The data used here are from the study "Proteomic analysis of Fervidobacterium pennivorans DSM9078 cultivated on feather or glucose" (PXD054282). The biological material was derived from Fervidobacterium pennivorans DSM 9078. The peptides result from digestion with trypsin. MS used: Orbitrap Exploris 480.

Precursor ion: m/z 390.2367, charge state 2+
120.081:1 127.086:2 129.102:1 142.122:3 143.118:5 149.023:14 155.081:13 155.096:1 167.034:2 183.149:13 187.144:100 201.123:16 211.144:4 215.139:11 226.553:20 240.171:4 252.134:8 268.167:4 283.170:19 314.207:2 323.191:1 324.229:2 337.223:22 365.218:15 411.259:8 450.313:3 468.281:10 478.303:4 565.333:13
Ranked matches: {"TLSAFLK": "60%"}
Ion assignments: a(2)+ at 187.144, y(5)++ at 283.170, int. LS at 201.123, y(5)+ at 565.333, b(2)+ at 215.139, y(4)+ at 478.303, imm F at 120.081, y(1)-H2O+ at 129.102